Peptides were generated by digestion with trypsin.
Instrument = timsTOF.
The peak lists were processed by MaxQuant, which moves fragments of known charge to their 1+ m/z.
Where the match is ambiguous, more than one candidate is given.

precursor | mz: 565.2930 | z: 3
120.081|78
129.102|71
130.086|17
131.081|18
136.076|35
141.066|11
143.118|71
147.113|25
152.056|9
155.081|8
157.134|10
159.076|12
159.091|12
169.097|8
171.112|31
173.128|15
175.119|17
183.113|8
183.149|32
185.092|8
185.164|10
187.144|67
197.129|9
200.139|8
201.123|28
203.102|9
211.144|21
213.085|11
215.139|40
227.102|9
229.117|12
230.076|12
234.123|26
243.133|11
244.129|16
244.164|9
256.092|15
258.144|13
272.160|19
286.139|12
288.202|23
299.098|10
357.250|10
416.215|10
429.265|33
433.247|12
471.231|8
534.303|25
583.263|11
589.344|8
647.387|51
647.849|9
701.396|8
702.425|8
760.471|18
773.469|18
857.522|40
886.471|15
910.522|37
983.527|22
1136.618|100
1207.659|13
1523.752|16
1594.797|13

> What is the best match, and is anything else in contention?
VANDSAPEHALRPGFL, probability 0.99

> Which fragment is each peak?
- y10, 1136.62
- imm(F), 120.08
- a2, 143.12
- y8, 910.52
- b2, 171.11
- y7, 773.47
- y14, 1523.75
- y11, 1207.66
- y15, 1594.80
- y4, 433.25
- y12²⁺, 647.85
- y6, 702.43
- y5, 589.34

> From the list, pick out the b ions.
b2.

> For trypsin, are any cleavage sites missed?
No site was missed.

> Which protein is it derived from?
Ragulator complex protein LAMTOR3 (Lamtor3, O88653), residues 35 to 50.

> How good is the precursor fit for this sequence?
The mass error is -0.7 ppm, as the calculated m/z is 565.2934.